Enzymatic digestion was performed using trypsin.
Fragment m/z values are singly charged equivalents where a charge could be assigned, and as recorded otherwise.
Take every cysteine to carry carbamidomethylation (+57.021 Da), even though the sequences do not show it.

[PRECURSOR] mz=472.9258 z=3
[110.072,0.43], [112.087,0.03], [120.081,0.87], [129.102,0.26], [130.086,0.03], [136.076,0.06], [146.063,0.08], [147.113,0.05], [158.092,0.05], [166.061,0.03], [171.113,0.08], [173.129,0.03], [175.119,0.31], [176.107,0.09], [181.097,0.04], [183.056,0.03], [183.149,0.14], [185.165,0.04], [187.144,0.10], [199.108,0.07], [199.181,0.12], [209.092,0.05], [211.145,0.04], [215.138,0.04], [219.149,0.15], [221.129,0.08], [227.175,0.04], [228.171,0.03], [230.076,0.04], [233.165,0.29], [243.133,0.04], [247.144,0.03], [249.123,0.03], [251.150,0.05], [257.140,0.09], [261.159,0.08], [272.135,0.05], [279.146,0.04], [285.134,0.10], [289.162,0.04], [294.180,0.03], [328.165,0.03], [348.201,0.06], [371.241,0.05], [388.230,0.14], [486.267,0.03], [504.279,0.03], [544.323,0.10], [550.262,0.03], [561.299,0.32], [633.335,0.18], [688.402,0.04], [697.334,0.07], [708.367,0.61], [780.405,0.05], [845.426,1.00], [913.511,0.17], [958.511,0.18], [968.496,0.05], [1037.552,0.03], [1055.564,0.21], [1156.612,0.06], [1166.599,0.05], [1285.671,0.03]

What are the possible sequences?
IFTPIHFGSLER
ID confidence: 99%

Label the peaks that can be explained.
175.12: y1, 504.28: y4, 561.30: y5, 708.37: y6, 845.43: y7, 958.51: y8, 1055.56: y9, 1156.61: y10, 261.16: b2, 158.09: y1-NH3, 486.27: y4-H2O, 1037.55: y9-H2O, 1285.67: y11-H2O, 233.17: a2, 171.11: int(TP-CO), 181.10: int(TP-H2O), 183.15: int(PI-CO), 199.11: int(TP), 211.15: int(PI), 215.14: int(LE-CO), 221.13: int(FT-CO), 243.13: int(LE), 249.12: int(FT), 251.15: int(IH), 257.14: int(HF-CO), 285.13: int(HF), 348.20: int(PIH), 110.07: imm. H, 112.09: imm. R-NH3, 120.08: imm. F

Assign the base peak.
That's y7 at m/z 845.426, in other words the last 7 residues (HFGSLER), charge 1+.

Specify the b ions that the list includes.
b2.

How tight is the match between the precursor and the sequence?
theoretical_mz=472.9260; error=-0.4 ppm.

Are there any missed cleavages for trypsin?
The peptide contains none.